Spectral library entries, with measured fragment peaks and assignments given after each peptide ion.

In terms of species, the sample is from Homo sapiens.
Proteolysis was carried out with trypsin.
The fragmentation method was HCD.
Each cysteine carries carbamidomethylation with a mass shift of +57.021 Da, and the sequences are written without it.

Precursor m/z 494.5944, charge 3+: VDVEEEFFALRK
102.0554 37 imm E
120.0810 71 imm F
129.1023 54 y1-H2O+
130.0505 16
130.0654 19
130.0864 31 y1-NH3+
136.0758 68
143.1179 17
147.0762 16
147.1128 49 y1+
155.0816 22
169.0972 35
187.1078 100 a2+
201.1234 34 internal-VE-CO
215.1027 75 b2+
229.1181 28 internal-VE
241.0821 25 internal-EE-H2O
259.0923 30 internal-EE
303.2132 16 y2+
391.2393 17 y6++
416.2986 15 y3+
452.7632 19
476.2501 27
487.3357 49 y4+
488.2584 48
510.2768 31
520.2819 28 y8++
536.7687 28
559.8098 37
575.7999 33 y9-H2O++
584.8042 43 y9++
634.3243 21
634.4019 41 y5+
634.8367 18
641.3419 26
691.8506 48 y11++
781.4720 49 y6+
910.5156 41 y7+
1039.5565 37 y8+
1168.5974 22 y9+
Match confidence: 99%